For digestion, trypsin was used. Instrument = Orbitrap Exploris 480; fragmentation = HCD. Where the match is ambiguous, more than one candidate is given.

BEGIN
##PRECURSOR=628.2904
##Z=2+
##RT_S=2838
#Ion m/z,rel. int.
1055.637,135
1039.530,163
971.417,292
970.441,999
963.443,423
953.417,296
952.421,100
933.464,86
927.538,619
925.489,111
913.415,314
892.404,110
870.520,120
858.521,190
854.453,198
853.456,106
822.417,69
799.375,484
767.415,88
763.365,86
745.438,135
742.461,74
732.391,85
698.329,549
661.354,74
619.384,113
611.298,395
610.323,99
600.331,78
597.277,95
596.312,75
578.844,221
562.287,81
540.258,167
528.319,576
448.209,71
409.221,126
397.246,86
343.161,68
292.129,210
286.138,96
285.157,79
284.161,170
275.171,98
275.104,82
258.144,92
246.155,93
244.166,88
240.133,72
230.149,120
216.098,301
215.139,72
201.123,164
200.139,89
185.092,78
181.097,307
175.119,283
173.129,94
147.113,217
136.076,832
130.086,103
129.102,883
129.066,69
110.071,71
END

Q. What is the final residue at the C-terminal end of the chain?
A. It is arginine (R).

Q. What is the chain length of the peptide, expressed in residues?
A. 12 amino acid residues.

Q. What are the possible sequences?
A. GDIGNTSAMYAR
Confidence in the match: 99%

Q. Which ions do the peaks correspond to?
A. 136.076: immonium Y, 175.119: y1, 246.155: y2, 258.144: a3, 285.157: internal IGN, 286.138: b3, 343.161: b4, 409.221: y3, 448.209: y8-H2O 2+, 540.258: y4, 611.298: y5, 698.329: y6, 799.375: y7, 913.415: y8, 952.421: y9-H2O, 953.417: y9-NH3, 970.441: y9
Likely co-fragmented peptide: VTKGGANIINLR [z=2] - 201.123: b2, 742.461: y6, 870.520: y8, 927.538: y9, 1055.637: y10